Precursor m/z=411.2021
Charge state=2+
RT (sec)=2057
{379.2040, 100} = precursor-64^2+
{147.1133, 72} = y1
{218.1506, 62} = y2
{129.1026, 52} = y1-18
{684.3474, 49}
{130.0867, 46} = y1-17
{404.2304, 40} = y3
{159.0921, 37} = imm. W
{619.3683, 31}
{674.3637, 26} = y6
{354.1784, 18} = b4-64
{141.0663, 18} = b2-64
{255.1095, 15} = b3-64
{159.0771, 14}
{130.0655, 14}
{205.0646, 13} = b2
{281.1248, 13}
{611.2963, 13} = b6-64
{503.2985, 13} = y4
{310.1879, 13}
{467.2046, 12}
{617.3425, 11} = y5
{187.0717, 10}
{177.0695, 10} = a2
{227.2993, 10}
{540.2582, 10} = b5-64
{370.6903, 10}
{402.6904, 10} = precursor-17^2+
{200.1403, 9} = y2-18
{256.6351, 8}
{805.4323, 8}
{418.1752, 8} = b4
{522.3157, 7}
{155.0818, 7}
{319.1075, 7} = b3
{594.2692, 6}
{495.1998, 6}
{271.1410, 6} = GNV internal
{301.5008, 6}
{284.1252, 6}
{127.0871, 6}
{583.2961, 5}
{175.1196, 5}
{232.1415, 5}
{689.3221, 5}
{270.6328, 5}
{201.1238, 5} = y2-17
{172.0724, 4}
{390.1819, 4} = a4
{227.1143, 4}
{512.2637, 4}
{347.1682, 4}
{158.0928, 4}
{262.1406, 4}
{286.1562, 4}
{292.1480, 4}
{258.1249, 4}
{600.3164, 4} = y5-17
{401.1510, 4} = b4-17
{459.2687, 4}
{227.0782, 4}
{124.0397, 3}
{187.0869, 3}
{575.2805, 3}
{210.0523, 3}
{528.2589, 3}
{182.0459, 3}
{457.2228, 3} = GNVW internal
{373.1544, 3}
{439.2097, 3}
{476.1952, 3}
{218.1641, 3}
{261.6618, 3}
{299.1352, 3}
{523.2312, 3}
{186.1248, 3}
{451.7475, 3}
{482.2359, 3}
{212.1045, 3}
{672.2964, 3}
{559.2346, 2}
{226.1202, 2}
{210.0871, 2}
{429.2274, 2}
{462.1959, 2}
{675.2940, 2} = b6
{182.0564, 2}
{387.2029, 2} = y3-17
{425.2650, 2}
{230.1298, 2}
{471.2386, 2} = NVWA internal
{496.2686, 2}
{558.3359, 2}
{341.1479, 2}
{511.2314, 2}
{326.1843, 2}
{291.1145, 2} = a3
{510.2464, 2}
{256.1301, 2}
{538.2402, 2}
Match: M[Oxidation]GNVWAK (prob. 0.99)
Elemental formula: C36H56N10O10S; Calculated mass: 820.3902 Da; Precursor mass error: -0.6 ppm; Backbone bonds with an ion: 6 of 6; Taxon: Arabidopsis thaliana; Measured neutral mass: 820.390 Da; Order not fixed by the main ion series: none

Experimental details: Species: Arabidopsis thaliana. Experimental condition: strain: Col-0; material: seedlings, 7-day-old; extract: streptavidin pull-down of biotinylated proteins, on-bead trypsin digest. The proteins were cleaved with trypsin. Spectra were recorded on Orbitrap Exploris 480 using HCD fragmentation.